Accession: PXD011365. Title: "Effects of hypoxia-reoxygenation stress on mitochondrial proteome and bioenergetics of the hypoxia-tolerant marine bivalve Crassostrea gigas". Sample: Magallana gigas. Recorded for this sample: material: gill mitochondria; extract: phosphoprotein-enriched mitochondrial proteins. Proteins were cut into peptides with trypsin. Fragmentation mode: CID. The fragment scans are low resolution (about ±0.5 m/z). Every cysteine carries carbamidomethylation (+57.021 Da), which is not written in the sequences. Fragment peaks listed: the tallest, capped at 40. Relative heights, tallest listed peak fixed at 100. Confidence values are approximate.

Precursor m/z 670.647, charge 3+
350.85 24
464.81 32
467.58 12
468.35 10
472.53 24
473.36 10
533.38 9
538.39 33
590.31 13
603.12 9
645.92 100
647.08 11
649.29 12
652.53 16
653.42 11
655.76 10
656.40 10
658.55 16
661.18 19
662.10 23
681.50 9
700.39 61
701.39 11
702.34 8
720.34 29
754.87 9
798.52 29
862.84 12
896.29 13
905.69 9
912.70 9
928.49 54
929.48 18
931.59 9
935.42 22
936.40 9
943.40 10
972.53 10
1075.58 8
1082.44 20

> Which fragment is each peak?
* 700.39 = y6
* 350.85 = y6(2+)
* 928.49 = y8
* 464.81 = y8(2+)
* 1075.58 = y9
* 538.39 = y9(2+)
* 645.92 = y11(2+)
* 681.50 = y12(2+)
* 754.87 = y13(2+)
* 798.52 = y14(2+)
* 862.84 = y15(2+)
* 912.70 = y16(2+)
* 649.29 = b6
* 720.34 = b7
* 935.42 = b9
* 1082.44 = b10
* 590.31 = b11(2+)
* 655.76 = b12(2+)
* 701.39 = y6 13C
* 929.48 = y8 13C
* 936.40 = b9 13C

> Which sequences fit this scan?
GEVESFASQFPMPGLEER
How sure: secure
Could also be: none

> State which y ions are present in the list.
y6, y8, y9, y11, y12, y13, y14, y15 and y16.

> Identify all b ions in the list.
b6, b7, b9, b10, b11 and b12.

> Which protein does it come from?
Serine hydroxymethyltransferase (CGI_10008707, K1QCY0), residues 472 to 489 (other genes whose proteins hold it: 2).